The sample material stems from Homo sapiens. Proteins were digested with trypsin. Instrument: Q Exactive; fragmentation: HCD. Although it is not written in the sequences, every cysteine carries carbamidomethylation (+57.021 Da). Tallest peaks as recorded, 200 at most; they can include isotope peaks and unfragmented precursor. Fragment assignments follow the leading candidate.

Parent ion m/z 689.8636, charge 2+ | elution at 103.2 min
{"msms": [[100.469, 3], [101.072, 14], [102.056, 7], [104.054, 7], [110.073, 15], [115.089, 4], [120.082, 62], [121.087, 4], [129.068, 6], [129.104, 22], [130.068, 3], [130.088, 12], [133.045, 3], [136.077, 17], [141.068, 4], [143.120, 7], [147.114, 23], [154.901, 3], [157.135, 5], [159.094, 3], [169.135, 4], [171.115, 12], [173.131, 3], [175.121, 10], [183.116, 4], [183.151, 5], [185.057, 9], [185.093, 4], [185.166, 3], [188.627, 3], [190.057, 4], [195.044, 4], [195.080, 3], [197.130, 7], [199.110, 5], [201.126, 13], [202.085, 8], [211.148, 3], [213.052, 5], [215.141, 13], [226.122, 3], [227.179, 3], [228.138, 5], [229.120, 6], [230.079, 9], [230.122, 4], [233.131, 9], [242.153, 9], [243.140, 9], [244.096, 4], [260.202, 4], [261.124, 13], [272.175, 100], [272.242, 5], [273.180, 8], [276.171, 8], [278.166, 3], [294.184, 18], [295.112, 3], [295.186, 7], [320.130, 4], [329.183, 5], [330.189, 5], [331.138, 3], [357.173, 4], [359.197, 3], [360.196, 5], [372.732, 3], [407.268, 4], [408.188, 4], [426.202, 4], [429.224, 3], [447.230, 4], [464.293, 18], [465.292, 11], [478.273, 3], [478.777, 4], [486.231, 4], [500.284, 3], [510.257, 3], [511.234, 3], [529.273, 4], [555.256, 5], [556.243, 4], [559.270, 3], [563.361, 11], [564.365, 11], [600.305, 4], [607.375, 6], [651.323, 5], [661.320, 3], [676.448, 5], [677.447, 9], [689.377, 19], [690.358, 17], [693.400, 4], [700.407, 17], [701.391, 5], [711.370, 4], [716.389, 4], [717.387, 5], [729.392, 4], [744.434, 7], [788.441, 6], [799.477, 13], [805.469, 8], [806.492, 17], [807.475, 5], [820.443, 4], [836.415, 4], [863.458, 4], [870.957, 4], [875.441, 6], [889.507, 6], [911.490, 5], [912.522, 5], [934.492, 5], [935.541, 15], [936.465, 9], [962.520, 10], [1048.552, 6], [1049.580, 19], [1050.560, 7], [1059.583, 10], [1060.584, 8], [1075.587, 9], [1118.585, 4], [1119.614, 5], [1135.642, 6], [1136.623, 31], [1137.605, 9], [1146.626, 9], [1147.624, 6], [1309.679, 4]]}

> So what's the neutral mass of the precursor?
In daltons, 1377.713, from (m/z − 1.00728) × 2.

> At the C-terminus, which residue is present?
Arginine, i.e. R.

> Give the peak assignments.
120.082 is imm F, 121.087 is imm F 13C, 136.077 is imm Y, 175.121 is y_1, 272.175 is y_2, 273.180 is y_2 13C, 320.130 is b_3, 360.196 is int PYV, 447.230 is int PYVS, 500.284 is y_4, 700.407 is y_6, 799.477 is y_7, 1059.583 is y_9, 1060.584 is y_9 13C

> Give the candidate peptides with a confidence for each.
{"GDFPYVSILDPR": "99%"}

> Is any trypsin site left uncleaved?
It has none.